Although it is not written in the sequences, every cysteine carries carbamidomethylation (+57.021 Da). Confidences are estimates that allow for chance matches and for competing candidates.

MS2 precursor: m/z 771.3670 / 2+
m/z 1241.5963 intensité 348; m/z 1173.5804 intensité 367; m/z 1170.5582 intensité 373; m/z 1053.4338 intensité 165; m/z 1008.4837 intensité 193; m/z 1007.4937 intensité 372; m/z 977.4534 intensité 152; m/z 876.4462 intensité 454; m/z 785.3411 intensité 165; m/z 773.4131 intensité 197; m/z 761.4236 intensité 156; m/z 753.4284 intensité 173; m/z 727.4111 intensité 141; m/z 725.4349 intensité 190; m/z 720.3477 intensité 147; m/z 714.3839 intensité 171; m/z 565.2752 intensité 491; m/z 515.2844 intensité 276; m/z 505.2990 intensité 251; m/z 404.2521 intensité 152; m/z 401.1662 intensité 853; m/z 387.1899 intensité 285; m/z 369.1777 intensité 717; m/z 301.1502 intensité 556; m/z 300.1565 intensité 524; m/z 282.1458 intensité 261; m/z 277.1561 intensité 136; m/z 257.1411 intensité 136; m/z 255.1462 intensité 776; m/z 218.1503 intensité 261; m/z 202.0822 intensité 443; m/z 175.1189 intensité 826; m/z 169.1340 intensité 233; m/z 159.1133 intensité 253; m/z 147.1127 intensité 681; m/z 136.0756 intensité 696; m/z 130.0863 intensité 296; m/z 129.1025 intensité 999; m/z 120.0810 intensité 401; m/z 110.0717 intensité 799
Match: NSVAYMDQQTGSLK (prob. 99%)
Mods: none
Chemical formula: C64H104N18O24S
Calculated monoisotopic mass: 1540.7192 Da
Cleavages seen: 9 of 13
Source protein: Collagen type I alpha 1 chain (COL1A1, A0AC11BJI1)
Residues: 1371-1384
Residues the ladder does not order: N1-S2, G11-L13
Annotation: 129.1025 (y1-H2O) | 136.0756 (immonium Y) | 147.1127 (y1) | 301.1502 (b3) | 876.4462 (y8) | 202.0822 (b2) | 1170.5582 (y10) | 1007.4937 (y9) | 1241.5963 (y11) | 130.0863 (y1-NH3) | 505.2990 (y5) | 761.4236 (y7) | 404.2521 (y4)

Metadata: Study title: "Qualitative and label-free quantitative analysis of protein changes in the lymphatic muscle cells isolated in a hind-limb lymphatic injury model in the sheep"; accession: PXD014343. Origin (species): Ovis aries. Proteins were subjected to digestion with trypsin. Instrument = Q Exactive.